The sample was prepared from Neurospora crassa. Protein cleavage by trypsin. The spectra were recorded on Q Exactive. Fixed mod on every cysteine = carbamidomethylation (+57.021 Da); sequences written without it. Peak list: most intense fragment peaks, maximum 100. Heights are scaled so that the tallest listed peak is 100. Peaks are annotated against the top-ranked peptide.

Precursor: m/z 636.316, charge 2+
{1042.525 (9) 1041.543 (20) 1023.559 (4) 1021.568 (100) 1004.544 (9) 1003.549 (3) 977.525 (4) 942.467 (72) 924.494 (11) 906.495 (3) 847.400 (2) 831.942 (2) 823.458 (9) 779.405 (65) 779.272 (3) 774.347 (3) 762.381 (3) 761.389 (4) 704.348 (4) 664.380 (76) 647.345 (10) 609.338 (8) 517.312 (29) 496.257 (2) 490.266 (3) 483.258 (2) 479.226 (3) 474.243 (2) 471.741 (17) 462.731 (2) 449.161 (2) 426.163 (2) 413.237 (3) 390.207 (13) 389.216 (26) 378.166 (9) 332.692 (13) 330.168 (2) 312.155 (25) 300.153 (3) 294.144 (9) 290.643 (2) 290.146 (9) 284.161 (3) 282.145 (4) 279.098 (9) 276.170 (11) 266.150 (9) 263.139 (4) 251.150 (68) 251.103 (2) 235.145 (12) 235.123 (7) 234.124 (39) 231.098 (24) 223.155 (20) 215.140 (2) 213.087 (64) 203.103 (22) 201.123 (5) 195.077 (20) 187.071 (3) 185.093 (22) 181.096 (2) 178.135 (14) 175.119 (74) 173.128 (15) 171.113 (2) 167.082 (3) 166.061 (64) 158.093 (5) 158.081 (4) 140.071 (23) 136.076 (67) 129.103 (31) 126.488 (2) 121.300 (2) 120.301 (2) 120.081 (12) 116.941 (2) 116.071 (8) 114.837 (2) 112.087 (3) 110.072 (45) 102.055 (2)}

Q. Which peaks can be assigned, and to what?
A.
175.119	y1
290.146	y2
389.216	y3
517.312	y4
664.380	y5
332.692	y5++
779.405	y6
390.207	y6++
942.467	y7
471.741	y7++
1041.543	y8
231.098	b2
330.168	b3
158.093	y1-NH3
647.345	y5-NH3
761.389	y6-H2O
762.381	y6-NH3
462.731	y7-H2O++
213.087	b2-H2O
312.155	b3-H2O
102.055	a1
203.103	a2
173.128	internal TV-CO
201.123	internal TV
235.145	internal VY-CO
251.103	internal YD-CO
263.139	internal VY
276.170	internal FK
279.098	internal YD
378.166	internal VYD
490.266	internal DFKV
112.087	imm R-NH3
120.081	imm F
136.076	imm Y

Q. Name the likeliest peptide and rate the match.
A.
  ETVYDFKVDR	confident, 99%

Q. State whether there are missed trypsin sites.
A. 1: after K7.

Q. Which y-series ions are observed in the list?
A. y1, y2, y3, y4, y5, y6, y7 and y8.

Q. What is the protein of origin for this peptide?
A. inositol-3-phosphate synthase (inl, Q1K6Y9), residues 65 to 74.